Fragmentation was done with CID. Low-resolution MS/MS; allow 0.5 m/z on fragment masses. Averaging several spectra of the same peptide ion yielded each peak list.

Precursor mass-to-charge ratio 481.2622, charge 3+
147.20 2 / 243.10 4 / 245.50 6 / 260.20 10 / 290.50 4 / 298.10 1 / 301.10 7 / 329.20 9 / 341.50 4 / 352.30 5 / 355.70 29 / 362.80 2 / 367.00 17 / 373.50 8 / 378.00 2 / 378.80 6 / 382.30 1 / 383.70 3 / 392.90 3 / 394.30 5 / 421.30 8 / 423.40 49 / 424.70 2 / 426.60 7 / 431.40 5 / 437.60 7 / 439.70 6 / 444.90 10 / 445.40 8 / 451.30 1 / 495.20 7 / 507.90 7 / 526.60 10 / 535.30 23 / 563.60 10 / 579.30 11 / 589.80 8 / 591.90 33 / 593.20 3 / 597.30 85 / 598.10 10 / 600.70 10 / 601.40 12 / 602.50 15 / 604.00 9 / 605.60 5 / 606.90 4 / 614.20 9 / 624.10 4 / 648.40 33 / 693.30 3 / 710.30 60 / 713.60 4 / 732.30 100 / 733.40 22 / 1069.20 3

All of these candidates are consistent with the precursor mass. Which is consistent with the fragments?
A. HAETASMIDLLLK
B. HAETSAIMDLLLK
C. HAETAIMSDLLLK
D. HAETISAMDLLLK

B fits best.

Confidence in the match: 99%
Peak labels: 147.20 -> y1, 243.10 -> y2-17, 260.20 -> y2, 355.70 -> b7(2+), 367.00 -> y6(2+), 421.30 -> b8(2+) or b4-18, 423.40 -> y7(2+), 535.30 -> b10(2+), 579.30 -> b6-18, 591.90 -> b11(2+), 597.30 -> b6, 601.40 -> y5, 648.40 -> b12(2+), 710.30 -> b7, 732.30 -> y6, 733.40 -> y6+i